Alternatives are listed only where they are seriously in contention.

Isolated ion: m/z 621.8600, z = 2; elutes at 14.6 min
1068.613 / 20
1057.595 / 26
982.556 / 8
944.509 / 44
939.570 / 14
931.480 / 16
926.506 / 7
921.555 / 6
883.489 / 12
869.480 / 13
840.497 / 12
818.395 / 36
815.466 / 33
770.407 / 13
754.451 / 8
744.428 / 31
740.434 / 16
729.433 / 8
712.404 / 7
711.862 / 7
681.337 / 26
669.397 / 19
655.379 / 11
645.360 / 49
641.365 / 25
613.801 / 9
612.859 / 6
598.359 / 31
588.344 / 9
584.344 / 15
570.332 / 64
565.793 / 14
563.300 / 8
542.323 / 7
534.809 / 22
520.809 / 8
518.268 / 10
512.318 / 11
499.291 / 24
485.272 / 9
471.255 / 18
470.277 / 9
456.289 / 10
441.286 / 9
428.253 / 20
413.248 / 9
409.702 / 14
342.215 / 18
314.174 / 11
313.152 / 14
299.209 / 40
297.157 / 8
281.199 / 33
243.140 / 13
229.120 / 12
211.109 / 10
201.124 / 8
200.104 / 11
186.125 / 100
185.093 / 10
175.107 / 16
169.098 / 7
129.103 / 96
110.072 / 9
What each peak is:
y2 175.11
y6 588.34
y7 645.36
y8 744.43
y9 815.47
y10 944.51
y11 1057.60
b2 186.13
b3 299.21
b4 428.25
b5 499.29
b6 598.36
b7 655.38
b8 712.40
b9 840.50
b10 939.57
b11 1068.61
b11++ 534.81
b12++ 584.34
y6-H2O 570.33
y7-H2O++ 314.17
y10-H2O 926.51
b2-NH3 169.10
b3-H2O 281.20
b10-H2O 921.56
parent-H2O++ 612.86
VE-CO internal 201.12
VE-H2O internal 211.11
VE internal 229.12
VGGK internal 342.22
Peptide: GKIEAVGGKVEVG (confidence 99%)
Modified residues: none
Theoretical neutral mass: 1241.6980 Da
Matched intensity: 58%
Bond coverage: 11 of 12
Protein match: Large ribosomal subunit protein uL15 (rplO, A0A8S0X3J8)
Position in protein: 135-147
Measured neutral mass: 1241.705 Da
Order taken from the database: G1-K2

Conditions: Material from Acididesulfobacillus acetoxydans was analysed. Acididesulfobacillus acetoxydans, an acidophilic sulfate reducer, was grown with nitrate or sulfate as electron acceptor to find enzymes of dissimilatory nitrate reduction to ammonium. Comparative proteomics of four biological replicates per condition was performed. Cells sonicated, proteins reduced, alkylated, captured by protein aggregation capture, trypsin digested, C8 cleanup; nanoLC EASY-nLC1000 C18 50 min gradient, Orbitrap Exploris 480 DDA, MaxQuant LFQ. Recorded for this sample: strain: DSM 29876; material: cells; medium: anoxic basal medium with glycerol and yeast extract; time: mid-exponential phase; treatment: sulfate as electron acceptor (20 mM sulfate). The peptides result from digestion with trypsin. Setup: Orbitrap Exploris 480, HCD.